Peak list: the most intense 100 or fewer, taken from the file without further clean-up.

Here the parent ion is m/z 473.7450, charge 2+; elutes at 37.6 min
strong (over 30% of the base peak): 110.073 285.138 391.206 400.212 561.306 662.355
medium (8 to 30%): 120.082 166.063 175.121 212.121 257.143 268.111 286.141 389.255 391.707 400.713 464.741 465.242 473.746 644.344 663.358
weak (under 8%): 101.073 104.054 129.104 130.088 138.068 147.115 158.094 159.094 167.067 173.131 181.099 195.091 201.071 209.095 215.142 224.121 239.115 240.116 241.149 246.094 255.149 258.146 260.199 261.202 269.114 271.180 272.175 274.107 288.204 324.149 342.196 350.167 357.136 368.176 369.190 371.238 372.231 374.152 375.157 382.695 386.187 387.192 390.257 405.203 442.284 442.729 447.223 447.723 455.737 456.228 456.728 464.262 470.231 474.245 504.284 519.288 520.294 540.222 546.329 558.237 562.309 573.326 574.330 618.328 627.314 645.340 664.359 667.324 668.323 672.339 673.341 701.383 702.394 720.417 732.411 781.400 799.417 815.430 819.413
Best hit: FHTGDTLR
Posterior probability: 0.99
Mass error: +9.1 ppm | Share of listed intensity explained: 77% | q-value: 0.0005 | Protein match: Pyruvate kinase (pyk, A0AB35G0F5) | Position in protein: 84-91 | Species: Leuconostoc gelidum | Peptide ends: one end was not made by the enzyme | Residues the ladder does not order: none
Labelled peaks:
110.073  Imm-H
120.082  Imm-F
158.094  y_1-NH3
175.121  y_1
215.142  int TL
239.115  int HT
240.116  int HT 13C
257.143  a_2
258.146  a_2 13C
271.180  y_2-NH3
274.107  int TGD
285.138  b_2
286.141  b_2 13C
288.204  y_2
368.176  b_3-H2O
372.231  y_3-NH3
375.157  int TGDT
386.187  b_3
387.192  int GDTL
389.255  y_3
390.257  y_3 13C
391.206  y_7-H2O++
391.707  y_7-H2O++ 13C
400.212  y_7++
400.713  y_7++ 13C
464.741  precursor-H2O++
465.242  precursor-H2O++ 13C
473.746  precursor++
474.245  precursor++ 13C
504.284  y_4
540.222  b_5-H2O
558.237  b_5
561.306  y_5
562.309  y_5 13C
644.344  y_6-H2O
662.355  y_6
663.358  y_6 13C
664.359  y_6 13C2
781.400  y_7-H2O
799.417  y_7

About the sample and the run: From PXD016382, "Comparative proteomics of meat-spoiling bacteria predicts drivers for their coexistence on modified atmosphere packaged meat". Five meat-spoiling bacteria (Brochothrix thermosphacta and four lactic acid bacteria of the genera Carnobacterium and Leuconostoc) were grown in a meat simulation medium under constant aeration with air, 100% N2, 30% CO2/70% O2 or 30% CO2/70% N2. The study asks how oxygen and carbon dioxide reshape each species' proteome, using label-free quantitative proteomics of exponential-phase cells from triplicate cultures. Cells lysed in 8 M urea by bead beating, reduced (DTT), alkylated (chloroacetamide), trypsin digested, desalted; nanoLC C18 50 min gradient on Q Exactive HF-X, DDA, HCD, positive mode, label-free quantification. Conditions of this sample: material: bacterial cells; medium: meat simulation medium; time: exponential growth phase. The digesting enzyme was trypsin. Run on Q Exactive HF-X, fragmented with HCD.